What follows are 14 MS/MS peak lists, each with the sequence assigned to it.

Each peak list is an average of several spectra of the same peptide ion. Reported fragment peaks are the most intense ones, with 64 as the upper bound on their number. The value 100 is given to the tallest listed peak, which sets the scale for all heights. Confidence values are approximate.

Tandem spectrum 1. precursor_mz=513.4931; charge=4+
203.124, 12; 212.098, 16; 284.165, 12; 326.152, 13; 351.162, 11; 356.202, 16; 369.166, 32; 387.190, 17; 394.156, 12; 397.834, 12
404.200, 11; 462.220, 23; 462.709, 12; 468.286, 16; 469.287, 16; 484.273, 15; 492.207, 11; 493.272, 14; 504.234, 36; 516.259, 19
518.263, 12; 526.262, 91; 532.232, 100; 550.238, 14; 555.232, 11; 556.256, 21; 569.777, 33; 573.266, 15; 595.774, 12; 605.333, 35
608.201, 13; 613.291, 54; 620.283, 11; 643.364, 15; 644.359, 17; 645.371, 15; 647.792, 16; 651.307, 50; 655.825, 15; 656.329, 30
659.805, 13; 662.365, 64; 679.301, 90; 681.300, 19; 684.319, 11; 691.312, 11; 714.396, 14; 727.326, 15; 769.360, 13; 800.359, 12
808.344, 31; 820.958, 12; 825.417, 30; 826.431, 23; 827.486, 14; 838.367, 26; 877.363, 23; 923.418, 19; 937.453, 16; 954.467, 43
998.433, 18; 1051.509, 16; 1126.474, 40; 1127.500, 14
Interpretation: EKEYFESSPEYGHLAHK
Confidence in the match: confident, 99%
Calculated mass: 2049.9432 Da
Share of listed intensity explained: 49%
Residues the ladder does not order: E1-E3, F5-E6, L14-A15, H16-K17
Fragment assignments: y2 284.165, b3-H2O 369.166, b3 387.190, y4 468.286, b8-NH3++ 492.207, y9++ 526.262, b4-H2O 532.232, b4 550.238, y10++ 569.777, y5 605.333, y11++ 613.291, y6 662.365, b5-H2O 679.301, prec+++ 684.319, b6-H2O 808.344, y7 825.417, y7 isotope 826.431, y8-NH3 937.453, y8 954.467, y9 1051.509

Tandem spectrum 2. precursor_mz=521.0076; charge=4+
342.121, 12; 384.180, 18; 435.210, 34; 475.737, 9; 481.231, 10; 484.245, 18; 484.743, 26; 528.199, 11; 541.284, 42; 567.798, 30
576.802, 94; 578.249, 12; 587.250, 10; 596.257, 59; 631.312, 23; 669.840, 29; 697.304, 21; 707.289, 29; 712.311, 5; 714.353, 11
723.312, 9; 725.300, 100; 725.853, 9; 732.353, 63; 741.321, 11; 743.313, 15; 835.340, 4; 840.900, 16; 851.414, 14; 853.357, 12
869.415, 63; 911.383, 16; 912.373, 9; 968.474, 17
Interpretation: EGSKPDEWALVHTFAEHK
Confidence in the match: probable, 90%
Calculated mass: 2080.0014 Da
Share of listed intensity explained: 86%
Residues the ladder does not order: E1-E7, A15-K18
Fragment assignments: int. PDE 342.121, b4-H2O 384.180, y7++ 435.210, y8-H2O++ 475.737, b5-H2O 481.231, y4 484.245, y8++ 484.743, int. PDEW 528.199, y9++ 541.284, y10-H2O++ 567.798, y10++ 576.802, b6-H2O 596.257, y5 631.312, y11++ 669.840, int. PDEWAL 712.311, y6-H2O 714.353, b7-H2O 725.300, b13++ 725.853, y6 732.353, b7 743.313, y7-H2O 851.414, y7 869.415, b8-H2O 911.383, b8-NH3 912.373, y8 968.474

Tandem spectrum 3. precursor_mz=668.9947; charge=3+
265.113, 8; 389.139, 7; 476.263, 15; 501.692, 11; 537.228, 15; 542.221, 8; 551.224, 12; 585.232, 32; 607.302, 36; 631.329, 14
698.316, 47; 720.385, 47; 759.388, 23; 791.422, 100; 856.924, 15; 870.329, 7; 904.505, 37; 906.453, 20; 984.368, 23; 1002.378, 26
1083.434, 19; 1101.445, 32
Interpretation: EYNASHADNVIAIMLDTK
Confidence in the match: probable, 90%
Calculated mass: 2003.9622 Da
Share of listed intensity explained: 73%
Residues the ladder does not order: E1-Y2, N3-N9, L15-K18
Fragment assignments: a2 265.113, b3-H2O 389.139, y4 476.263, b9++ 501.692, b10-H2O++ 542.221, b10++ 551.224, y5 607.302, y6 720.385, y7 791.422, y16++ 856.924, b8-H2O 870.329, y8 904.505, b9-H2O 984.368, b9 1002.378, b10-H2O 1083.434, b10 1101.445

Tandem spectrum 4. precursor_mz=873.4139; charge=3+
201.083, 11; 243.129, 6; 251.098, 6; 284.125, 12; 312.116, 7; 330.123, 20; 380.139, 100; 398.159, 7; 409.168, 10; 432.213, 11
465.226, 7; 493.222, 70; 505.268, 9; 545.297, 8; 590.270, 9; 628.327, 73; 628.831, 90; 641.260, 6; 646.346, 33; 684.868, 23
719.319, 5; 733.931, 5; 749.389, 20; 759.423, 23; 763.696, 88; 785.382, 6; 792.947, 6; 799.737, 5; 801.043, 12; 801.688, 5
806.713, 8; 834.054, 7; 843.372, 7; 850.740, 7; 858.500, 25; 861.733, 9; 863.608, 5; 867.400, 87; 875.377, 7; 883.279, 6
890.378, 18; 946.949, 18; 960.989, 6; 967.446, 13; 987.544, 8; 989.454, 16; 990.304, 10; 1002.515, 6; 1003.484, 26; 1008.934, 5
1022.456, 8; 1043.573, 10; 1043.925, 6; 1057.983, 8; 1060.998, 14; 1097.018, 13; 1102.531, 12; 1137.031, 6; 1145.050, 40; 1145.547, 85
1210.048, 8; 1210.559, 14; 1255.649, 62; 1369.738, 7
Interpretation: EAEPADIDSFVHHLSDNHVFPNK
Confidence in the match: probable, 90%
Calculated mass: 2617.2197 Da
Share of listed intensity explained: 33%
Residues the ladder does not order: E1-A2, P4-A5, D8-V19, F20-K23
Fragment assignments: b2 201.083, b3-H2O 312.116, b3 330.123, b4-H2O 409.168, y4 505.268, y20+++ 763.696, y21+++ 806.713, prec-H2O+++ 867.400, y16++ 946.949, y17++ 1003.484, y18++ 1060.998, y20++ 1145.050, y20++ isotope 1145.547

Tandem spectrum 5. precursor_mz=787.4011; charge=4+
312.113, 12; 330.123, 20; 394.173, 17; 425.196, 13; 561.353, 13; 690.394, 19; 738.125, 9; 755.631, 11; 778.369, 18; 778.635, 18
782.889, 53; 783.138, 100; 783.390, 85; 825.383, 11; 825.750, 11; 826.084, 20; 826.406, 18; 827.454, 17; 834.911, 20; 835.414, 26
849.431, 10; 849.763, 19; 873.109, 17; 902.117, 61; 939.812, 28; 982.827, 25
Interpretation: EAEISAALHEDLAKPHMESFLHEISLTK
Confidence in the match: probable, 90%
Calculated mass: 3145.5754 Da
Share of listed intensity explained: 87%
Residues the ladder does not order: E1-A2, L8-K14, P15-L21, I24-K28
Fragment assignments: b3-H2O 312.113, b3 330.123, b4-H2O 425.196, y5 561.353, y6 690.394, prec-H2O++++ 782.889, prec-NH3++++ 783.138, prec-NH3++++ isotope 783.390, y21+++ 825.750, y21+++ isotope 826.084, y14-NH3++ 826.406, y7 827.454, y14++ 834.911, y14++ isotope 835.414, y22+++ 849.431, y22+++ isotope 849.763, y23+++ 873.109, y24+++ 902.117, y25+++ 939.812, y26+++ 982.827

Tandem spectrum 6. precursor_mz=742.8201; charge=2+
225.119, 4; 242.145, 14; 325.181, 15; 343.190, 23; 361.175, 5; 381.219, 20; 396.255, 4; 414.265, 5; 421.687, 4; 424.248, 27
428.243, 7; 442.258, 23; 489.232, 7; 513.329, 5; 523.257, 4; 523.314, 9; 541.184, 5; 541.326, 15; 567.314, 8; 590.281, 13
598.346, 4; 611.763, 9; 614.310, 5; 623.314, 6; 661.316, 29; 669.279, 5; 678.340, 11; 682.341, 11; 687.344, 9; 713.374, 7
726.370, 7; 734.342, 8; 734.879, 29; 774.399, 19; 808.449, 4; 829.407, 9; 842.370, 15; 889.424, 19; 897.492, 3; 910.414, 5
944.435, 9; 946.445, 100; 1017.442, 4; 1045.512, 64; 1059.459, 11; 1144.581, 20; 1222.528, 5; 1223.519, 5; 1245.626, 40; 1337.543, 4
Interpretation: FDYDDFDSVPHK
Confidence in the match: probable, 90%
Calculated mass: 1483.6256 Da
Share of listed intensity explained: 15%
Residues the ladder does not order: S8-V9, P10-K12
Fragment assignments: y3 381.219, b4 541.184, y5 567.314, y10++ 611.763, y11++ 669.279, y6 682.341, y7 829.407, y8 944.435, y9 1059.459, y10 1222.528, y10 isotope 1223.519, y11 1337.543

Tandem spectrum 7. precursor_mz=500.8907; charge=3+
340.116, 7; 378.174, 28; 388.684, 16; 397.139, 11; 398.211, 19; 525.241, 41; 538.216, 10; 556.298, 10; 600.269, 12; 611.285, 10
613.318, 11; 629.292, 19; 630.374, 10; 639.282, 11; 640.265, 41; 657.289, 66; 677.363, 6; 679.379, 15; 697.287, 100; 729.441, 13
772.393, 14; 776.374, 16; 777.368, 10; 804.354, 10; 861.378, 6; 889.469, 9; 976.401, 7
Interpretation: FLHSDGFGDFC[Carbamidomethyl]AK
Confidence in the match: confident, 99%
Calculated mass: 1499.6503 Da
Share of listed intensity explained: 72%
Residues the ladder does not order: F1-H3, S4-D5, C11-K13
Fragment assignments: int. HSD 340.116, y3 378.174, int. HSDG 397.139, b3 398.211, y4 525.241, b5 600.269, a6 629.292, b6-H2O 639.282, y5 640.265, b6 657.289, y6 697.287, b7 804.354, b8 861.378, b9 976.401

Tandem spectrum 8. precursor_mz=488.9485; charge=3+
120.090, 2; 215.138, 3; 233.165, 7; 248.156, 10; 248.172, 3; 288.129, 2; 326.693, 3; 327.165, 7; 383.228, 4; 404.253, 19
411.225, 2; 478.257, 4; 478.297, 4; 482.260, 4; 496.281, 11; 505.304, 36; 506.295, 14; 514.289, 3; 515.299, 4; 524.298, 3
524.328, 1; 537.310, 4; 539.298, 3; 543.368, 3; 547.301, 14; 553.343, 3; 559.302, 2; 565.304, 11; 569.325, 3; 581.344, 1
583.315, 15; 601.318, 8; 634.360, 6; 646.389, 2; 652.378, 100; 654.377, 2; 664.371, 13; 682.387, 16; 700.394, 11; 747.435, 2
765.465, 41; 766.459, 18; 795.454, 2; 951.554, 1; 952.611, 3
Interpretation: ELLGTSVIFTGVTK
Confidence in the match: confident, 99%
Calculated mass: 1463.8235 Da
Share of listed intensity explained: 72%
Residues the ladder does not order: E1-T5, G11-V12, T13-K14
Fragment assignments: a2 215.138, y2 248.156, y6++ 326.693, y7++ 383.228, y4 404.253, b5-H2O 496.281, y5 505.304, b5 514.289, b6-H2O 583.315, b6 601.318, y6-H2O 634.360, y6 652.378, b7-H2O 682.387, b7 700.394, y7-H2O 747.435, y7 765.465, y7 isotope 766.459, b8-H2O 795.454, y9 951.554

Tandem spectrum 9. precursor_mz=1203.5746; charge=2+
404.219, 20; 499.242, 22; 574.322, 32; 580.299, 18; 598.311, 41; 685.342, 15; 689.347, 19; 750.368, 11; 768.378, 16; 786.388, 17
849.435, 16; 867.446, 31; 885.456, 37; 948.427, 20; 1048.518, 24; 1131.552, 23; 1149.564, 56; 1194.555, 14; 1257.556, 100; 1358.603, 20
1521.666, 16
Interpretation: EQLGAVSTVYTPPDSGDDGITAGR
Confidence in the match: probable, 90%
Calculated mass: 2405.1347 Da
Share of listed intensity explained: 95%
Residues the ladder does not order: E1-A5, P12-D14, S15-D17, G19-I20, T21-R24
Fragment assignments: y4 404.219, b5 499.242, y6 574.322, b6-H2O 580.299, b6 598.311, b7 685.342, y7 689.347, b8-H2O 768.378, b8 786.388, b9-H2O 867.446, b9 885.456, y10 948.427, b10 1048.518, b11-H2O 1131.552, b11 1149.564, prec-H2O++ 1194.555, y13 1257.556, y14 1358.603, y15 1521.666

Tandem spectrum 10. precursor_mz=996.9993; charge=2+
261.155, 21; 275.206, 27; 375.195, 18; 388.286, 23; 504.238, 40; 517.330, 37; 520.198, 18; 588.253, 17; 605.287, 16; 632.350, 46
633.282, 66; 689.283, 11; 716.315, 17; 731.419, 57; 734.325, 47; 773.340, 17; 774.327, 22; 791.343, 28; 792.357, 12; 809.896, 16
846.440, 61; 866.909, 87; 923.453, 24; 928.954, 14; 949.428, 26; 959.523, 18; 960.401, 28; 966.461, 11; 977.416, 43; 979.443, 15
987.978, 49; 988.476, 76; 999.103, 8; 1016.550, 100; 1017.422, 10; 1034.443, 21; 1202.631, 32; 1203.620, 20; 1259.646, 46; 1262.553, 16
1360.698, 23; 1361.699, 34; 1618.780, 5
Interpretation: FLNEETGWGLDVDELKK
Confidence in the match: confident, 99%
Calculated mass: 1991.9840 Da
Share of listed intensity explained: 93%
Residues the ladder does not order: none
Fragment assignments: b2 261.155, y2 275.206, b3 375.195, y3 388.286, b4 504.238, y4 517.330, a5 605.287, y5 632.350, b5 633.282, b6-H2O 716.315, y6 731.419, b6 734.325, b7-H2O 773.340, b7-NH3 774.327, b7 791.343, b7 isotope 792.357, y14++ 809.896, y7 846.440, y15++ 866.909, y16++ 923.453, a8 949.428, y8 959.523, b8-NH3 960.401, b8 977.416, prec-H2O++ 987.978, prec-NH3++ 988.476, y9 1016.550, b9-NH3 1017.422, b9 1034.443, y10 1202.631, y10 isotope 1203.620, y11 1259.646, b11 1262.553, y12 1360.698, y12 isotope 1361.699, y14 1618.780

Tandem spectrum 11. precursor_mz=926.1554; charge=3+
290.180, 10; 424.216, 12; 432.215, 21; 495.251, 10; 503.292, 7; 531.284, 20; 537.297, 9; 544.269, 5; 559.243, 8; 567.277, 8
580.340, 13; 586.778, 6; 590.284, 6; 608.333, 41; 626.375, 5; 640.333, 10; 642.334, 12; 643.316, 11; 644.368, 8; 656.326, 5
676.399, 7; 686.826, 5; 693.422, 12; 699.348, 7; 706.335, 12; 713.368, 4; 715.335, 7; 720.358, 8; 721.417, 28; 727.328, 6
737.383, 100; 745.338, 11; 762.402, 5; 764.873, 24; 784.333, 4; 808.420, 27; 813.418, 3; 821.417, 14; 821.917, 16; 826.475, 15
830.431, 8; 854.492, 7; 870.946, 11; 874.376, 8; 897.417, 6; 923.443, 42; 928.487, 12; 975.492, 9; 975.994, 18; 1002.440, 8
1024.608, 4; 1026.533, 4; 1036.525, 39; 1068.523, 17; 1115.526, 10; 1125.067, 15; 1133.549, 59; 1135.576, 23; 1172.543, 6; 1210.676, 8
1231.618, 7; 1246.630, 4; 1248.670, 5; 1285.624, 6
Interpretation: FAPDQSVEQLGLSGVLVLDAPPNGPAGK
Confidence in the match: confident, 99%
Calculated mass: 2775.4443 Da
Share of listed intensity explained: 36%
Residues the ladder does not order: F1-Q5, S6-V7, S13-V15, P22-K28
Fragment assignments: b5 559.243, y7 640.333, y8-NH3 720.358, b7-H2O 727.328, y8 737.383, b7 745.338, y9 808.420, b8 874.376, y10 923.443, b9 1002.440, y11 1036.525, b10 1115.526, y12 1135.576, b11 1172.543, y13 1248.670, b12 1285.624

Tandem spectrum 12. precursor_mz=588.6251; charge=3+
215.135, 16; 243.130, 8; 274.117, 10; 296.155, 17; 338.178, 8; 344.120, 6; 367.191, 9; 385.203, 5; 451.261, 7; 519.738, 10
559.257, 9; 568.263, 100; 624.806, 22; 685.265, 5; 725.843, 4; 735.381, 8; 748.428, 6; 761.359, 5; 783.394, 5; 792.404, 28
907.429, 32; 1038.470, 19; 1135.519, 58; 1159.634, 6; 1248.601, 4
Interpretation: EIAAMLPMDGFHLYR
Confidence in the match: confident, 99%
Calculated mass: 1762.8535 Da
Share of listed intensity explained: 96%
Residues the ladder does not order: E1-I2, F11-H12, Y14-R15
Fragment assignments: a2 215.135, b2 243.130, int. AAM 274.117, b3-H2O 296.155, y2 338.178, int. PMD 344.120, b4-H2O 367.191, b4 385.203, y3 451.261, y8++ 519.738, y9-H2O++ 559.257, y9++ 568.263, y10++ 624.806, int. PMDGFH 685.265, y12++ 725.843, y5 735.381, y13++ 761.359, y6 792.404, y7 907.429, y8 1038.470, y9 1135.519, y10 1248.601

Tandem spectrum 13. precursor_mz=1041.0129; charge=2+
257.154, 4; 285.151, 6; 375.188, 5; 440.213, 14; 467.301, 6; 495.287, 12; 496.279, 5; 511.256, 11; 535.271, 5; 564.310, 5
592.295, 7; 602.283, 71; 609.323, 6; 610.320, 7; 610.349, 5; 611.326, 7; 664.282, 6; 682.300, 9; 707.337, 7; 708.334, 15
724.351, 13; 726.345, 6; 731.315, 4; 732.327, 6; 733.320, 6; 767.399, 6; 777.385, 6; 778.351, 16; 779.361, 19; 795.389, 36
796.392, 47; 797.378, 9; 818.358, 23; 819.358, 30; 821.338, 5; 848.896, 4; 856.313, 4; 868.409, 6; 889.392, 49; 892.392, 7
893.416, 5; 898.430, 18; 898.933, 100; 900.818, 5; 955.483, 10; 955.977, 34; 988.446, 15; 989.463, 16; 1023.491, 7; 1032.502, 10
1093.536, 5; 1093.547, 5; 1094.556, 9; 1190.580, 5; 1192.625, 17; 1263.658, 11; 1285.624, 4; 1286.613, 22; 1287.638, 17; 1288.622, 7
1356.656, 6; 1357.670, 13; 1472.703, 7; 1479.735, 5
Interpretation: GNLPLN[Deamidated]DAPTVVASEPWDGK
Confidence in the match: confident, 98%
Calculated mass: 2080.0113 Da
Share of listed intensity explained: 57%
Residues the ladder does not order: G1-N2, P4-L5, T10-V11, P16-K20
Fragment assignments: a3 257.154, b3 285.151, b5 495.287, y10-H2O++ 535.271, b6-H2O 592.295, y5 602.283, b6 610.320, b7-H2O 707.337, b7-NH3 708.334, y6 731.315, b8-H2O 778.351, b8-NH3 779.361, b8 796.392, y7 818.358, y8 889.392, b9 893.416, y17++ 898.933, y18++ 955.483, y9 988.446, y9 isotope 989.463, prec-NH3++ 1032.502, b11 1093.547, b12 1192.625, b13 1263.658, y12 1285.624, y13 1356.656, b15 1479.735

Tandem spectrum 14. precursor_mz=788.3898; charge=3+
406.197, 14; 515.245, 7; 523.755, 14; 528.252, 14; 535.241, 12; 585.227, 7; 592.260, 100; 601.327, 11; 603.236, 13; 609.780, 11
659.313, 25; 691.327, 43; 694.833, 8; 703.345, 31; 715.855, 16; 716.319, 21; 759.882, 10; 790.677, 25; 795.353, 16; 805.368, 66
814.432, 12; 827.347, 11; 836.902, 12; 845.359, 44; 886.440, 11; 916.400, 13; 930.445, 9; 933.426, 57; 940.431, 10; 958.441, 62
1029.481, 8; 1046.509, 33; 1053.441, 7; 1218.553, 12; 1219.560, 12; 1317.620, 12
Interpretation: EALC[Carbamidomethyl]ELELPYVLQNVGEGSSR
Confidence in the match: confident, 99%
Calculated mass: 2362.1475 Da
Share of listed intensity explained: 81%
Residues the ladder does not order: E1-E5, P9-Y10, G18-R21
Fragment assignments: y4 406.197, y10-NH3++ 515.245, y10++ 523.755, y5 535.241, b5-H2O 585.227, y6 592.260, int. PYVLQ 601.327, b5 603.236, y7 691.327, y13-NH3++ 694.833, y13++ 703.345, b6 716.319, y14++ 759.882, y8 805.368, b7-H2O 827.347, b7 845.359, y9-NH3 916.400, a8 930.445, y9 933.426, b8-H2O 940.431, b8 958.441, y10-NH3 1029.481, y10 1046.509, b10 1218.553, b10 isotope 1219.560, b11 1317.620

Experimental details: The sample was prepared from Zea mays. Frag. method: CID.